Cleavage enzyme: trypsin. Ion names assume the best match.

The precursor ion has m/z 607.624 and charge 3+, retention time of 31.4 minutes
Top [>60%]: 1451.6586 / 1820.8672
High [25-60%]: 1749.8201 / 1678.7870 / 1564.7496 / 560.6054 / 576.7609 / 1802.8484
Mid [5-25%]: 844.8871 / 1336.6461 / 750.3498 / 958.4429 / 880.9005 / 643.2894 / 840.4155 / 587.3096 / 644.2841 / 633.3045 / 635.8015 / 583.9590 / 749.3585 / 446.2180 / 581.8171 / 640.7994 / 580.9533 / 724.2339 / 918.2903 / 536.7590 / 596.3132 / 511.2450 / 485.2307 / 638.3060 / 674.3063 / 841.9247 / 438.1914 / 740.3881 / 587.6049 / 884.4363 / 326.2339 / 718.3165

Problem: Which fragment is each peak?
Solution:
m/z 643.2894: y5
m/z 958.4429: y8 +DTV
m/z 576.7609: y9++ +H(cam)
m/z 633.3045: y10++ +I
m/z 1336.6461: y11 +A
m/z 1451.6586: y12 +D
m/z 1564.7496: y13 +L
m/z 1678.7870: y14 +N
m/z 1749.8201: y15 +A
m/z 485.2307: b5
m/z 1820.8672: prec

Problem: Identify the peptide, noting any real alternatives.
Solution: AANLDAIH(cam)DTVHEMAR (very likely, 90%)

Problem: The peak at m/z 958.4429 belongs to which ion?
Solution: m/z 958.4429 is assigned as y8, that is, the last 8 residues (DTVHEMAR), charge 1+.

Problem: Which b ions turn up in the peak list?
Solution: b5.

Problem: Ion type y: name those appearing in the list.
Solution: y5, y8, y9, y10, y11, y12, y13, y14 and y15.

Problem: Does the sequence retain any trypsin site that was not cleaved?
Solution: Count: 0.